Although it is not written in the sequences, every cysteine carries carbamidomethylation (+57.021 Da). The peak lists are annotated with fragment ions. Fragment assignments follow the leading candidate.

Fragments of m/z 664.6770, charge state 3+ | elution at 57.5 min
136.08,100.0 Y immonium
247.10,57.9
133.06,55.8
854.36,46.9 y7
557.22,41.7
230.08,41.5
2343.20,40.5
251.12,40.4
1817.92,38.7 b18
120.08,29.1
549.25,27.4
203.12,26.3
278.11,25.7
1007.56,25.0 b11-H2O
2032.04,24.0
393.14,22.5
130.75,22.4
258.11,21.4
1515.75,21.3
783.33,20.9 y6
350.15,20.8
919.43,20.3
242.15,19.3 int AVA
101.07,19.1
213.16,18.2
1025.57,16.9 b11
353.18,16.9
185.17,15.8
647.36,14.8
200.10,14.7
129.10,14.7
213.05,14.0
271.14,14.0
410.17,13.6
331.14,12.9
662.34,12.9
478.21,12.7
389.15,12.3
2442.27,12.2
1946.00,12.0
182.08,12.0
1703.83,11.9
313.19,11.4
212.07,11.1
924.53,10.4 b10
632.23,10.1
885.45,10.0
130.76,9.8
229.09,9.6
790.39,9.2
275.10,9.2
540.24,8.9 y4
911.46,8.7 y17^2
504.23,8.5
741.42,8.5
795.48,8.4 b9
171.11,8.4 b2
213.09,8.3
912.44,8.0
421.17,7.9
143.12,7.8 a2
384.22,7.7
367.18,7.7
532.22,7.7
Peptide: VAVARAGGIETIANEYSDR
How sure: very high, 99%
Molecular formula: C84H138N26O30
Theoretical neutral mass: 1991.0072 Da
Precursor mass error: +1.0 ppm
Explained intensity: 25%
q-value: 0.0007
Order taken from the database: V1-A2, V3-I9, N14-E15, Y16-D18

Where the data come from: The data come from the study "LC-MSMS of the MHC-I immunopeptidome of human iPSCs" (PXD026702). The biological source of the sample is Homo sapiens. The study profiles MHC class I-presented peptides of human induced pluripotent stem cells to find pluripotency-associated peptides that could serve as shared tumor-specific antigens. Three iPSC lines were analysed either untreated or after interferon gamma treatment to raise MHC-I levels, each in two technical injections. Recorded for this sample: strain: Fibro-iPSC; material: cells; treatment: untreated; extract: MHC class I immunoprecipitation (W6/32). The spectra come from peptides that were not subjected to protease digestion. Instrument = Q Exactive HF.